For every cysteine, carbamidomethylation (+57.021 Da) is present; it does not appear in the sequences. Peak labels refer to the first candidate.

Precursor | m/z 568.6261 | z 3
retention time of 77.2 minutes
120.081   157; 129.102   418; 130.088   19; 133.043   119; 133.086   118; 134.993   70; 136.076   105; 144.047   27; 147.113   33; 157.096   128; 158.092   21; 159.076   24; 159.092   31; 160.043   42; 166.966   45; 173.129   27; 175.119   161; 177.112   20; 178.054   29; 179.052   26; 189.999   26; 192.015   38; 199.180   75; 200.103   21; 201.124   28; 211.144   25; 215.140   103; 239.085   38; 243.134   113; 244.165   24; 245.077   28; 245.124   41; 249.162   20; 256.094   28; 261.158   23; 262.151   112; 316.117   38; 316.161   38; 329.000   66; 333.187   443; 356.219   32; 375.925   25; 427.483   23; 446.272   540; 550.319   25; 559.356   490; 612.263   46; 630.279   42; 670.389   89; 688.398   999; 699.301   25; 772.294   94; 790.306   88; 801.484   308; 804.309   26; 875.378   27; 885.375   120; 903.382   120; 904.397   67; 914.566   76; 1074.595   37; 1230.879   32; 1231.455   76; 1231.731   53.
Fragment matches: 688.398 = y6 | 446.272 = y4 | 559.356 = y5 | 333.187 = y3 | 129.102 = a2 | 801.484 = y7 | 175.119 = y1 | 157.096 = b2 | 885.375 = b9-H2O | 903.382 = b9 | 133.043 = imm C(cam) | 243.134 = int(IE) | 262.151 = y2 | 215.140 = int(IE-CO) | 772.294 = b8-H2O | 670.389 = y6-H2O | 790.306 = b8 | 914.566 = y8 | 612.263 = b7-H2O | 630.279 = b7 | 245.124 = y2-NH3 | 316.161 = y3-NH3 | 1074.595 = y9 | 356.219 = int(LIE) | 245.077 = int(DE) | 159.076 = int(GT) | 158.092 = y1-NH3
Leading candidate: GVGTDEACLIEILASR
Reliability: near certain, 99%
PTMs: only the fixed ones
Monoisotopic mass: 1702.8560 Da
Backbone bonds with an ion: 10 of 15
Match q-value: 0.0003

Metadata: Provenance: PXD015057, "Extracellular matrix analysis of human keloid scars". The sample was obtained from Homo sapiens. Enzyme: trypsin. Instrument | Q Exactive.